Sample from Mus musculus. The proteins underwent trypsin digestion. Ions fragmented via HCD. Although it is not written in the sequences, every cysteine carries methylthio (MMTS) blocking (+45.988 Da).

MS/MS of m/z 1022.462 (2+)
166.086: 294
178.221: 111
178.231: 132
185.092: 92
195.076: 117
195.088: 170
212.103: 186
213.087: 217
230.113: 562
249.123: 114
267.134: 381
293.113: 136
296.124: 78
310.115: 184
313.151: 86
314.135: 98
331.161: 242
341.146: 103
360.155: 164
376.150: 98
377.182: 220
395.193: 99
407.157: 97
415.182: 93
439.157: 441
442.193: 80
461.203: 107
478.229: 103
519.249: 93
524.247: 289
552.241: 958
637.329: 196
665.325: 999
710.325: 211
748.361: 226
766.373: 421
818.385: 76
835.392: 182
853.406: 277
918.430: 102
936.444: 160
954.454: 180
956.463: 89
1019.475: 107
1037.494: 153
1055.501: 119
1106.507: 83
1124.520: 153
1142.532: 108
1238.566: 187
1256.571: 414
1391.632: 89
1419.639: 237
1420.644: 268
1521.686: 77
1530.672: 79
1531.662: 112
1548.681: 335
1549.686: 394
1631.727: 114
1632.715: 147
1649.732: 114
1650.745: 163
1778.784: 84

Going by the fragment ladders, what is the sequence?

A precursor at m/z 1022.462 with charge 2+ means a neutral mass of 2042.909 Da.

Reading the y ions from the C-terminus, with water plus a proton (19.018) as the start:
y1 166.086: +147.068 = F
y2 267.134: +101.048 = T
y3 395.193: +128.059 = Q
From the last y ion up to MH+: 1648.72 = residues not identified by this step

b series, N-terminal end first, starting from the mass of a proton (1.007):
b2 195.088: +194.081 = possibly G + H
b3 310.115: +115.027 = D
b4 439.157: +129.042 = E
b5 552.241: +113.084 = L/I
b6 665.325: +113.084 = L/I
b7 766.373: +101.048 = T
b8 853.406: +87.033 = S
b9 954.454: +101.048 = T
b10 1055.501: +101.047 = T
b11 1142.532: +87.031 = S
b12 1256.571: +114.039 = N
b13 1419.639: +163.068 = Y
b14 1548.681: +129.042 = E
b15 1649.732: +101.051 = T
Whole peptide (MH+, less water) minus the last b ion: 376.17 = residues not identified by this step

Combined: [194.081 Da]DELLTSTTSNYETQTF. These steps give only the mass of each gap. Each L may be isoleucine.

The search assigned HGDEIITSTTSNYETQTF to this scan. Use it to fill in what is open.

The gap of 194.081 is HG, calculated 194.080.
Total: 2042.907 Da calculated, 2042.909 Da from the precursor.

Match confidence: 0.99
Annotation:
- y1, 166.086
- y2, 267.134
- y3, 395.193
- b2, 195.088
- b3, 310.115
- b4, 439.157
- b5, 552.241
- b6, 665.325
- b7, 766.373
- b8, 853.406
- b9, 954.454
- b10, 1055.501
- b11, 1142.532
- b12, 1256.571
- b13, 1419.639
- b13^2, 710.325
- b14, 1548.681
- b15, 1649.732
- y2-H2O, 249.123
- y3-H2O, 377.182
- y4-H2O, 478.229
- b7-H2O, 748.361
- b8-H2O, 835.392
- b9-H2O, 936.444
- b10-H2O, 1037.494
- b10-H2O^2, 519.249
- b11-H2O, 1124.520
- b12-H2O, 1238.566
- b14-H2O, 1530.672
- b14-NH3, 1531.662
- b15-H2O, 1631.727
- b15-NH3, 1632.715
- a5, 524.247
- a6, 637.329
- int. TQ-H2O, 212.103
- int. TQ, 230.113
- int. YE, 293.113
- int. TQT-H2O, 313.151
- int. TQT, 331.161
- int. NYE, 407.157
- int. GDEI, 415.182
- b13 isotope, 1420.644
- b14 isotope, 1549.686
- b15 isotope, 1650.745